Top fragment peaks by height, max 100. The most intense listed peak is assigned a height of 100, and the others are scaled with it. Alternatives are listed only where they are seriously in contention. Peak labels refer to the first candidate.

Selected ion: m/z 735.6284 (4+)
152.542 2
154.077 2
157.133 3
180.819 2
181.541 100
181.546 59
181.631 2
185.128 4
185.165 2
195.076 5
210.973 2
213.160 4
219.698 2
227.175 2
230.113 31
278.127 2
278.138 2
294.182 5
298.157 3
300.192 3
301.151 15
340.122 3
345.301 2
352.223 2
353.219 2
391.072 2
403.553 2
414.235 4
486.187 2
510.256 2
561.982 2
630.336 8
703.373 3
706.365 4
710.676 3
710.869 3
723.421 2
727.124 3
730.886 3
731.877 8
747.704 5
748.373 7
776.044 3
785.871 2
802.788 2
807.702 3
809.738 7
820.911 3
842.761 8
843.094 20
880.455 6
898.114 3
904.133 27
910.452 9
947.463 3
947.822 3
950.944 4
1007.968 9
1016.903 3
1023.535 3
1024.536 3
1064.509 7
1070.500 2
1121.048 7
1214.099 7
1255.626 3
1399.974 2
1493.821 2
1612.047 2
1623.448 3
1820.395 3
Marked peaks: y2 = 294.182 | y4 = 510.256 | y8 = 910.452 | y9 = 1023.535 | y11++ = 630.336 | y16++ = 950.944 | y17++ = 1007.968 | y18++ = 1064.509 | y19++ = 1121.048 | y19+++ = 747.704 | y21++ = 1214.099 | y21+++ = 809.738 | y22+++ = 842.761 | y23+++ = 880.455 | y24+++ = 904.133 | b2 = 230.113 | b3 = 301.151 | b4 = 414.235 | b13-NH3++ = 710.869 | internal IVS = 300.192 | y22+++ 13C = 843.094 | y9 13C = 1024.536
Sequences that fit:
1. TQAIVSVLLNC(+57.02)THQDVHLGETLSEFK, probability 99%
Mods: carbamidomethylation on C11 | Theoretical neutral mass: 2938.4859 Da | Bonds covered: 13 of 25 | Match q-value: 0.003 | Protein match: Ubiquitin carboxyl-terminal hydrolase isozyme L5 (UCHL5, Q9Y5K5) | Taxon: Homo sapiens

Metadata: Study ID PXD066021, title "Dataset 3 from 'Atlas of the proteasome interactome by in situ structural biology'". This sample is of Homo sapiens origin. Recorded for this sample: strain: HCT116; material: cells; genotype: RPN11 biotin-TEV tagged knock-in; treatment: in situ SDA UV crosslinking. Digestion protease: trypsin. MS instrument: Orbitrap Eclipse.